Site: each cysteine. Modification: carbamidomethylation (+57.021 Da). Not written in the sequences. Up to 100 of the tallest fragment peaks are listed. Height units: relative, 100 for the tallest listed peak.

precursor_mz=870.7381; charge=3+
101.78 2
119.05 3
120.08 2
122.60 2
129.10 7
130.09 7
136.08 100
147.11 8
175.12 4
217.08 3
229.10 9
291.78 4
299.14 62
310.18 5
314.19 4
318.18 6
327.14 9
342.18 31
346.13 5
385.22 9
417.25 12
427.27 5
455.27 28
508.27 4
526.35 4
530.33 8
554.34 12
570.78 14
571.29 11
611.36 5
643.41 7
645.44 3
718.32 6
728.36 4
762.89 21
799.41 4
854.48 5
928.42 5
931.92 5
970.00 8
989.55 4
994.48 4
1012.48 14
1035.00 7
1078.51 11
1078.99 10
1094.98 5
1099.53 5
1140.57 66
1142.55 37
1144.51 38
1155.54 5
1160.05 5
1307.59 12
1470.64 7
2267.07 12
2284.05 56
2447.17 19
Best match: YYSEEAEVDLRDPGRDYELYK
Certainty: strong, 90%
PTMs: none | Chemical formula: C116H168N28O41 | Calculated monoisotopic mass: 2609.1922 Da | Matched intensity: 60% | Precursor neutral mass: 2609.192 Da | Order taken from the database: S3-E5, A6-D9, L10-D12, P13-L19
Peak identities:
* 136.08 = imm Y
* 1140.57 = y9
* 299.14 = a2
* 2284.05 = y19
* 1142.55 = y19^2+
* 762.89 = y12^2+
* 2447.17 = y20
* 570.78 = y9^2+
* 2267.07 = y19-NH3
* 385.22 = int(DLR)
* 327.14 = b2
* 970.00 = y16^2+
* 147.11 = y1
* 129.10 = y1-H2O
* 130.09 = y1-NH3
* 1470.64 = b12
* 718.32 = int(PGRDYE)
* 310.18 = y2
* 346.13 = int(SEE)
* 217.08 = int(SE)

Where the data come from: Digest: trypsin. The measurements were made on Orbitrap Fusion Lumos.